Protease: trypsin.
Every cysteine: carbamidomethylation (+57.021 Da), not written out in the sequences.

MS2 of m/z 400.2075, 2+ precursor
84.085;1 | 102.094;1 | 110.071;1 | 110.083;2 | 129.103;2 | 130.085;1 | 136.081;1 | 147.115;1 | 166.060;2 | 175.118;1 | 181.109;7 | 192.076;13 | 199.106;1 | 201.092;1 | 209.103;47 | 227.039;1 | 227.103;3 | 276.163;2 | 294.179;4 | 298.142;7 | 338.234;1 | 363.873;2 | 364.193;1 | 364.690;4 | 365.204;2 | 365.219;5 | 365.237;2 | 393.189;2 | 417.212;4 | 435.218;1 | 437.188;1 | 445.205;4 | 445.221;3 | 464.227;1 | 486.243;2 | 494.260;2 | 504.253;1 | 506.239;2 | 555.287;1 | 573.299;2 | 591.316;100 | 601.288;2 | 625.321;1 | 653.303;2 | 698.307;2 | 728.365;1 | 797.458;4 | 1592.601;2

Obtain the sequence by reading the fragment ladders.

The precursor at m/z 400.2075 with charge 2+ has a neutral mass of 798.400 Da.

y ladder (C-terminus first), start = water + proton (19.018):
y1 147.115: +128.097 = K
y2 294.179: +147.064 = F
y3 365.219: +71.040 = A
y4 494.260: +129.041 = E
y5 591.316: +97.056 = P
y6 728.365: +137.049 = H
From the last y ion to the whole peptide (MH+): 71.04 = A

Start at 1.007 (a proton) and follow the b series from the N-terminus:
b2 209.103: +208.096 = possibly A + H (order not shown)
b ion 506.239: +297.136 = residues left unassigned
b ion 653.303: +147.064 = F
From the final b ion to the whole peptide (MH+ minus water): 128.09 = K

With a calculated mass of 798.402 Da, AHPEAFK is the matched peptide.

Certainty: firm, 99%
Fragment assignments:
imm H	110.07
y(1)-H2O	129.10
y(1)-NH3	130.09
y(1)	147.12
a(2)	181.11
PE-CO internal	199.11
b(2)	209.10
PE internal	227.10
y(2)	294.18
PEA internal	298.14
y(6)++	364.69
y(3)	365.22
PEAF internal	445.21
y(4)	494.26
b(5)	506.24
y(5)-H2O	573.30
y(5)	591.32
b(6)	653.30
y(6)	728.37